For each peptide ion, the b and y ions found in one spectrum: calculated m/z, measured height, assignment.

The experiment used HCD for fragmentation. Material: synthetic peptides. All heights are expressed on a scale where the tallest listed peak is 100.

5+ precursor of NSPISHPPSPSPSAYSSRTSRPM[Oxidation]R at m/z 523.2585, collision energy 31
175.119 [5] [y1]  202.082 [20] [b2]  299.135 [2] [b3]  367.185 [2] [b7^2]  419.207 [2] [y3]  443.223 [2] [y11^3]
472.233 [2] [y12^3]  499.251 [4] [b5]  504.584 [27] [y13^3]  533.595 [6] [y14^3]  547.280 [2] [y9^2]  551.270 [13] [b11^2]
565.946 [27] [y15^3]  594.957 [9] [y16^3]  599.796 [5] [b12^2]  627.307 [20] [y17^3]  628.812 [3] [y10^2]  636.310 [2] [b6]
643.312 [3] [b13^2]  659.658 [100] [y18^3]  662.340 [2] [y5]  664.330 [3] [y11^2]  678.831 [2] [b14^2]  705.345 [4] [y19^3]
707.846 [2] [y12^2]  734.355 [8] [y20^3]  756.373 [10] [y13^2]  772.050 [3] [y21^3]  799.889 [3] [y14^2]  848.415 [7] [y15^2]
891.931 [4] [y16^2]  940.458 [3] [y17^2]  988.984 [3] [y18^2]

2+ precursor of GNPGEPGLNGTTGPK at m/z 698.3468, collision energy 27
172.072 [3] [b2]  244.166 [1] [y2]  269.124 [1] [b3]  301.187 [1] [y3]  326.146 [3] [b4]  402.235 [1] [y4]
455.188 [15] [b5]  471.256 [13] [y10^2]  535.777 [1] [y11^2]  560.304 [2] [y6]  612.815 [100] [y13^2]  674.347 [3] [y7]
722.347 [1] [b8]  787.431 [1] [y8]  836.390 [1] [b9]  844.452 [3] [y9]  941.505 [94] [y10]  1070.548 [4] [y11]
1127.569 [5] [y12]  1224.622 [4] [y13]

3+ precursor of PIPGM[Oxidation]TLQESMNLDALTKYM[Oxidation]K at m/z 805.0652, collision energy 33
147.113 [32] [y1]  211.144 [89] [b2]  294.148 [33] [y2]  400.223 [11] [y6^2]  435.741 [22] [y7^2]  457.212 [52] [y3]
493.255 [10] [y8^2]  585.307 [36] [y4]  606.818 [16] [y10^2]  686.354 [67] [y5]  726.385 [20] [b7]  799.438 [41] [y6]
844.405 [19] [y14^2]  854.444 [28] [b8]  870.475 [51] [y7]  900.947 [15] [y15^2]  985.502 [87] [y8]  1053.499 [28] [y18^2]
1070.519 [100] [b10]  1098.586 [39] [y9]  1102.026 [36] [y19^2]  1212.629 [22] [y10]

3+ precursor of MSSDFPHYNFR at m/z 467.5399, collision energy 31
175.119 [6] [y1]  219.080 [8] [b2]  322.187 [4] [y2]  368.680 [50] [y5^2]  417.206 [84] [y6^2]  436.230 [15] [y3]
490.741 [19] [y7^2]  548.254 [8] [y8^2]  591.770 [20] [y9^2]  599.294 [45] [y4]  635.286 [41] [y10^2]  736.353 [35] [y5]
833.405 [100] [y6]  980.474 [8] [y7]  1095.501 [5] [y8]

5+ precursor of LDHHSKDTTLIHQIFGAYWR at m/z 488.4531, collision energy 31
175.119 [28] [y1]  229.118 [3] [b2]  240.126 [3] [b6^3]  262.634 [20] [y3^2]  359.685 [4] [b6^2]  361.198 [100] [y2]
366.177 [7] [b3]  417.199 [5] [b7^2]  466.909 [10] [b12^3]  467.723 [4] [b8^2]  503.236 [4] [b4]  509.595 [79] [b13^3]
518.246 [5] [b9^2]  524.262 [96] [y3]  547.290 [18] [b14^3]  574.788 [7] [b10^2]  595.299 [19] [y4]  596.313 [9] [b15^3]
615.320 [7] [b16^3]  631.330 [8] [b11^2]  652.320 [45] [y5]  699.860 [36] [b12^2]  755.380 [7] [b19^3]  763.889 [39] [b13^2]
820.431 [9] [b14^2]  922.476 [12] [b16^2]  1261.654 [3] [b11]

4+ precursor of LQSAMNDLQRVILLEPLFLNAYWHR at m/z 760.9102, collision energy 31
175.119 [30] [y1]  242.150 [98] [b2]  312.178 [13] [y2]  329.182 [15] [b3]  423.704 [6] [y6^2]  480.246 [9] [y7^2]
498.257 [19] [y3]  553.780 [11] [y8^2]  610.322 [5] [y9^2]  628.824 [14] [b11^2]  658.849 [100] [y10^2]  661.320 [23] [y4]
685.366 [17] [b12^2]  723.370 [18] [y11^2]  732.358 [25] [y5]  741.909 [11] [b13^2]  798.451 [6] [b14^2]  799.446 [6] [y19^3]
836.454 [15] [y13^2]  837.460 [12] [y20^3]  846.401 [58] [y6]  862.972 [11] [b15^2]  911.498 [17] [b16^2]  933.830 [19] [y23^3]
959.485 [41] [y7]  1020.581 [14] [y16^2]  1084.610 [12] [y17^2]  1106.553 [35] [y8]  1219.637 [14] [y9]  1316.690 [57] [y10]
1445.732 [8] [y11]

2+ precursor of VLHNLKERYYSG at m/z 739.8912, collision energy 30
350.219 [29] [b3]  464.262 [17] [b4]  565.285 [8] [y9^2]  577.327 [15] [b9^2]  577.346 [15] [b5]  633.815 [100] [y10^2]
658.859 [20] [b10^2]  690.357 [23] [y11^2]  702.375 [15] [b11^2]  774.342 [16] [y6]  902.437 [21] [y7]  1015.521 [26] [y8]
1129.564 [34] [y9]  1266.623 [13] [y10]

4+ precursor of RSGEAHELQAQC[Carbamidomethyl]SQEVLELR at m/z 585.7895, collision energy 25
175.119 [7] [y1]  265.668 [5] [y4^2]  288.203 [24] [y2]  315.203 [5] [y5^2]  319.654 [3] [b6^2]  336.833 [4] [b9^3]
360.512 [6] [b10^3]  379.724 [1] [y6^2]  384.175 [5] [b7^2]  403.199 [27] [b11^3]  417.246 [34] [y3]  430.204 [3] [b4]
440.717 [8] [b8^2]  443.753 [4] [y7^2]  456.542 [22] [b12^3]  485.553 [4] [b13^3]  487.269 [2] [y8^2]  501.242 [2] [b5]
504.746 [48] [b9^2]  528.239 [5] [b14^3]  530.330 [98] [y4]  540.265 [59] [b10^2]  567.285 [8] [y9^2]  571.253 [41] [b15^3]
604.294 [100] [b11^2]  629.398 [71] [y5]  631.314 [1] [y10^2]  638.300 [3] [b6]  641.971 [1] [b17^3]  684.310 [47] [b12^2]
727.826 [22] [b13^2]  758.441 [80] [y6]  767.343 [4] [b7]  791.855 [23] [b14^2]  856.376 [48] [b15^2]  880.427 [5] [b8]
886.499 [26] [y7]  905.910 [7] [b16^2]  973.531 [13] [y8]  1008.486 [3] [b9]  1026.974 [2] [b18^2]  1079.523 [2] [b10]
1133.562 [6] [y9]  1207.581 [1] [b11]

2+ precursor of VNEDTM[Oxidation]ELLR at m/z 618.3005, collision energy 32
175.119 [45] [y1]  214.119 [90] [b2]  288.203 [38] [y2]  339.186 [2] [y5^2]  343.161 [14] [b3]  389.710 [6] [y6^2]
401.287 [27] [y3]  447.223 [1] [y7^2]  458.188 [4] [b4]  511.745 [1] [y8^2]  530.330 [42] [y4]  559.236 [1] [b5]
568.766 [12] [y9^2]  677.365 [35] [y5]  778.413 [68] [y6]  835.314 [1] [b7]  893.440 [91] [y7]  948.398 [1] [b8]
1022.482 [100] [y8]  1136.525 [36] [y9]

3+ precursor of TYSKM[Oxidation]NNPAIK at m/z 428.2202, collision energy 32
147.113 [73] [y1]  214.647 [18] [y4^2]  260.197 [46] [y2]  265.118 [22] [b2]  331.234 [18] [y3]  428.287 [100] [y4]
466.255 [15] [y8^2]  509.771 [52] [y9^2]  542.330 [9] [y5]  591.303 [11] [y10^2]  656.373 [22] [y6]  741.324 [6] [b6]
803.408 [32] [y7]

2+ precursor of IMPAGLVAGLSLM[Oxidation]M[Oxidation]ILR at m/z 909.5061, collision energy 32
175.119 [34] [y1]  245.132 [30] [b2]  288.203 [11] [y2]  401.287 [7] [y3]  470.243 [18] [b5]  583.327 [18] [b6]
682.396 [14] [b7]  695.358 [10] [y5]  787.444 [21] [y15^2]  808.442 [15] [y6]  895.474 [47] [y7]  1065.579 [74] [y9]
1136.617 [100] [y10]  1235.685 [46] [y11]  1348.769 [11] [y12]  1405.791 [13] [y13]  1573.880 [20] [y15]